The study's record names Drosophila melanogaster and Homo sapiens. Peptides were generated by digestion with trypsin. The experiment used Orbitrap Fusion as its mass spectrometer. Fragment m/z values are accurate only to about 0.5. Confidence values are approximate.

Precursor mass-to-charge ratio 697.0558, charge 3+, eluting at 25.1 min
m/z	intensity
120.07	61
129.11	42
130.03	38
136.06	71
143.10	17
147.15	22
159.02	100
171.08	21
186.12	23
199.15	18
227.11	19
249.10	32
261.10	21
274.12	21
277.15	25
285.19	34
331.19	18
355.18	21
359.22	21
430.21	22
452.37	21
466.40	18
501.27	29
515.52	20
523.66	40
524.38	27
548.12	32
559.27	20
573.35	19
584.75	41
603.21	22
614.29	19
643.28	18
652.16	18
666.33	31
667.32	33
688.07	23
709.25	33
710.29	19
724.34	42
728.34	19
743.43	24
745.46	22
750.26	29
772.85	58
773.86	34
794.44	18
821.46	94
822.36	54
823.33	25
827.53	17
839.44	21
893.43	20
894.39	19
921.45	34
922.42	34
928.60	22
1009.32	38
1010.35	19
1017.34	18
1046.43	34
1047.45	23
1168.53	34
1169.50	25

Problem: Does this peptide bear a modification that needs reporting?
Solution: No modifications to list.

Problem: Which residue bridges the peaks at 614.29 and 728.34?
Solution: The interval measures 114.05 and matches asparagine (N), residue mass 114.04.

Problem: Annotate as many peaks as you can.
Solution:
501.27  y(4)
614.29  y(5) +I
728.34  y(6) +N
827.53  y(7) +V
1168.53  y(10) +PED
584.75  y(10)++
285.19  b(2) +RQ
143.10  b(2)++
249.10  b(4)++ +PN
277.15  b(5)++ +G
652.16  b(6) +V
709.25  b(7) +G
355.18  b(7)++
921.45  b(9) +IV
452.37  b(9)-H2O++
129.11  a(1)
710.29  b(7) isotope
1169.50  y(10) isotope

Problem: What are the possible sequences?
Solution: RQPNGVGIVPEDVNIIVNR, probability 0.99

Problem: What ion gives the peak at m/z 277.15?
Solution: The m/z 277.15 peak is b(5)++, meaning the first 5 residues (RQPNG), charge 2+.